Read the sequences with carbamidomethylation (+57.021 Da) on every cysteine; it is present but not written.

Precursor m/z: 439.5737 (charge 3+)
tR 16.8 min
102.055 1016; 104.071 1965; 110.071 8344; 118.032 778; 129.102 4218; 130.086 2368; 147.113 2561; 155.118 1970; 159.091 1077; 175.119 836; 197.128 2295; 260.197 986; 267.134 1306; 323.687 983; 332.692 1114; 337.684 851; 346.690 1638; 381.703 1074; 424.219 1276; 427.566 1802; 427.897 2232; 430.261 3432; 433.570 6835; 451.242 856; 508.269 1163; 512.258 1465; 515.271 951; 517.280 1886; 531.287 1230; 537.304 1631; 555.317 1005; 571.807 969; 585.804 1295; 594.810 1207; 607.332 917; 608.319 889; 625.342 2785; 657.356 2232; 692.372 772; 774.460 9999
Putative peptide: [Delta:H(2)C(2)]-EKASLHLNNHK - 90%
Modifications: an acetaldehyde adduct on the N-terminus
Calculated monoisotopic mass: 1315.6997 Da
Error: -0.3 ppm
Explained intensity: 54%
Bonds covered: 5 of 10
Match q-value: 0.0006
Neutral mass: 1315.699 Da
Residues whose order the peaks leave open: E1-L5
Peak assignments: imm E = 102.06, imm H = 110.07, y1-18 = 129.10, y1-17 = 130.09, y1 = 147.11, b2-17 = 267.13, b6-18(2+) = 337.68, b6(2+) = 346.69, y6(2+) = 381.70, b4-18 = 424.22, prec-18(3+) = 433.57, b9-18(2+) = 508.27, y4 = 512.26, b9(2+) = 517.28, b5-18 = 537.30, b5 = 555.32, b10(2+) = 585.80, y5-17 = 608.32, y5 = 625.34, b6 = 692.37

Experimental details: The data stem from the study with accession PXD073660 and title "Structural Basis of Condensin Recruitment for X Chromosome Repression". Sample from Caenorhabditis elegans. Conditions of this sample: treatment: BS3 cross-linking; dose: 0.5 mM BS3; extract: in-gel trypsin digest of cross-linked bands. Digestion protease: trypsin. Tandem mass spectra were obtained on Orbitrap Ascend.